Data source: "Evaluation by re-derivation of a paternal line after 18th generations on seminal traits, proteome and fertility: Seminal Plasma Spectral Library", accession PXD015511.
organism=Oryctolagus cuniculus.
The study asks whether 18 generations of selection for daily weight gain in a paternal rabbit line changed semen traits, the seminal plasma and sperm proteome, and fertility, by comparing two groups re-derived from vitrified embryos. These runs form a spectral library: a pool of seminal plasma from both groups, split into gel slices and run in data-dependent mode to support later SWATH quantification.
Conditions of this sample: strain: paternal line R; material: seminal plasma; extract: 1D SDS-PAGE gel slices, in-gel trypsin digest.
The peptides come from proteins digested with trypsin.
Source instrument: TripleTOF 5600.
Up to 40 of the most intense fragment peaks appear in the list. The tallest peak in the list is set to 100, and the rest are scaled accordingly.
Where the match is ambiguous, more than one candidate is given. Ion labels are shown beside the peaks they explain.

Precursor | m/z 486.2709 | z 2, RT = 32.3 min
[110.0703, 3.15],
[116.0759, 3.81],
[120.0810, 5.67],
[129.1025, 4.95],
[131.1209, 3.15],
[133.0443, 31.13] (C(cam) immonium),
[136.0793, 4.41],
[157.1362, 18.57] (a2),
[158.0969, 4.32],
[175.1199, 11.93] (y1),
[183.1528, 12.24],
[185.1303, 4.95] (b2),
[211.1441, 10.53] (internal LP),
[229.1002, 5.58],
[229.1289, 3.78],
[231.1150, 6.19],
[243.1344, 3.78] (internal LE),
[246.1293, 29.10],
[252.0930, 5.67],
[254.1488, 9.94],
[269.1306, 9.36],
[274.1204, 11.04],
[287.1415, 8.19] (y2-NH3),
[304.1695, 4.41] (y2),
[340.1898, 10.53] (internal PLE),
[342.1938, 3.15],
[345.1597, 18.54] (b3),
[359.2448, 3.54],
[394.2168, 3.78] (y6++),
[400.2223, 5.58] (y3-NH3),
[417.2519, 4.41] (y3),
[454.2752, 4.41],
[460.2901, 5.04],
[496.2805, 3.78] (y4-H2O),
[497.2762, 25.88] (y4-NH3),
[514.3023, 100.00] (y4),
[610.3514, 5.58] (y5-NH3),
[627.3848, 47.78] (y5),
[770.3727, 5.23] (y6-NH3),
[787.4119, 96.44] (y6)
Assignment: ALC(cam)LPLER, 99%
Modifications: carbamidomethylation on C3
Formula: C42H74N12O12S
Monoisotopic mass: 970.5270 Da
Precursor mass error: +0.3 ppm
Bond coverage: 6 of 7
Measured neutral mass: 970.527 Da
Stretches of unproven order: A1-L2